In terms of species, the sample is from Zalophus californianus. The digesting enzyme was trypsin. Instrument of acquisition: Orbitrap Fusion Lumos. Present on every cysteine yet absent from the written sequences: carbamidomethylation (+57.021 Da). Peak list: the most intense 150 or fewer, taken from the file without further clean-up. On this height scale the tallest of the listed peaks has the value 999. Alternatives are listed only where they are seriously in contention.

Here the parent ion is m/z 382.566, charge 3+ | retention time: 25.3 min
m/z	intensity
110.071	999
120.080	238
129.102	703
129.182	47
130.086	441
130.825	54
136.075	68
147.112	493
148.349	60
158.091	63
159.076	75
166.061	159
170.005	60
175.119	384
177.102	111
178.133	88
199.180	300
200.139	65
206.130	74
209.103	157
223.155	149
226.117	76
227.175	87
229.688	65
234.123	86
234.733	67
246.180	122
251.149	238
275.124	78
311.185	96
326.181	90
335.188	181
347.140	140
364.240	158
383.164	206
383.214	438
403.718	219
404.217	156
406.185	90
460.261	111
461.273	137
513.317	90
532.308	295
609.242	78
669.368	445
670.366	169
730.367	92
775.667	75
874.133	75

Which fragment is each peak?
110.071 H immonium | 129.102 y1-H2O | 130.086 y1-NH3 | 147.112 y1 | 199.180 a2 | 209.103 internal HA | 223.155 internal LH-CO | 227.175 b2 | 246.180 y2 | 251.149 internal LH | 275.124 internal HH | 326.181 y7-H2O^2+ | 335.188 y7^2+ | 403.718 y8^2+ | 404.217 y8^2+ iso1 | 460.261 y9^2+ | 461.273 y5 | 532.308 y6 | 669.368 y7 | 670.366 y7 iso1

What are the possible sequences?
1. ILLHHAAGSVK | 0.99